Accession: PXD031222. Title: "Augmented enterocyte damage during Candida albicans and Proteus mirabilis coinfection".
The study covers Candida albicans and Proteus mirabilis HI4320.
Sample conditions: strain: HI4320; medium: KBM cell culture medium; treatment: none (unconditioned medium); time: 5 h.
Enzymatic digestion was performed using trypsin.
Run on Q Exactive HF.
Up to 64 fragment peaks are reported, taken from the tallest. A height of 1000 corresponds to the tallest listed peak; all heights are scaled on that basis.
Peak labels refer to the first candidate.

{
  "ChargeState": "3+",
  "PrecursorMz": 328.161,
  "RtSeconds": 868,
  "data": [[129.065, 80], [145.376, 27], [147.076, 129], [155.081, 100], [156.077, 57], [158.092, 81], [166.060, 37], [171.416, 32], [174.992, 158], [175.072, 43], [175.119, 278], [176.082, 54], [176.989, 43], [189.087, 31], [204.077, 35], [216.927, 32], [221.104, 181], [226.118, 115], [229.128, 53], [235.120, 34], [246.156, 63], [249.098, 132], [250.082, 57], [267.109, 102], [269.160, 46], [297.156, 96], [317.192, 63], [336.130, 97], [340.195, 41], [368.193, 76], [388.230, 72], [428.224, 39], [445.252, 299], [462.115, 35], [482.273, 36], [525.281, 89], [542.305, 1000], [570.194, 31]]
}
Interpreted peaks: 175.119 [y1 +R] | 246.156 [y2 +A] | 317.192 [y3 +A] | 388.230 [y4 +A] | 445.252 [y5 +G] | 542.305 [y6 +P] | 175.072 [b2 +SS] | 158.092 [y1-NH3] | 229.128 [y2-NH3] | 428.224 [y5-NH3] | 525.281 [y6-NH3] | 147.076 [a2] | 129.065 [int. GA] | 155.081 [int. PG] | 226.118 [int. PGA] | 235.120 [int. HP] | 249.098 [int. EH-H2O] | 267.109 [int. EH] | 297.156 [int. PGAA] | 368.193 [int. PGAAA]
Match: SSEHPGAAAR (0.99)
Chemical formula: C39H63N15O15
Share of listed intensity explained: 74%
Protein: Large ribosomal subunit protein uL10 (rplJ, B4EYV1)
Protein positions: 85-94
Termini: one end was not made by the enzyme
Order not fixed by the main ion series: E3-H4